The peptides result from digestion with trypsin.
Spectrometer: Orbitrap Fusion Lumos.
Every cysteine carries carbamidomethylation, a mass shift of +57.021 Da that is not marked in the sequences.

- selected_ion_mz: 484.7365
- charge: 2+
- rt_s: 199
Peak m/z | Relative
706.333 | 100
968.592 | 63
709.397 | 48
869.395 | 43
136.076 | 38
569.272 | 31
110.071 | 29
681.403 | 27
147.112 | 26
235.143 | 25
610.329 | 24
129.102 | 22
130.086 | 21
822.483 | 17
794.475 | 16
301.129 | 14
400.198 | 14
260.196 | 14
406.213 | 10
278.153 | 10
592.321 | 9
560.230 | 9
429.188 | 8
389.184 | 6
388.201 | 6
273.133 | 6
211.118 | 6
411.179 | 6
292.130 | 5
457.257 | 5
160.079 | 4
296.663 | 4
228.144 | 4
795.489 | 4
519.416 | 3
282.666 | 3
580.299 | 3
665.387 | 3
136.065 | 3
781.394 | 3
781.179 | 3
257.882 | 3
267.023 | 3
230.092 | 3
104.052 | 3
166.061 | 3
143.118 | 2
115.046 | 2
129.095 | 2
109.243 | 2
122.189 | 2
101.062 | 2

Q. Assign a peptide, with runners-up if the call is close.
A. VYHYQMK - 0.99

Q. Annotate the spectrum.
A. 706.333 (y5) | 869.395 (y6) | 136.076 (immonium Y) | 569.272 (y4) | 110.071 (immonium H) | 147.112 (y1) | 235.143 (a2) | 129.102 (y1-H2O) | 130.086 (y1-NH3) | 301.129 (internal YH) | 400.198 (b3) | 406.213 (y3) | 278.153 (y2) | 560.230 (internal HYQM) | 429.188 (internal HYQ) | 389.184 (y3-NH3) | 388.201 (y3-H2O) | 273.133 (internal YH-CO) | 292.130 (internal YQ) | 104.052 (immonium M)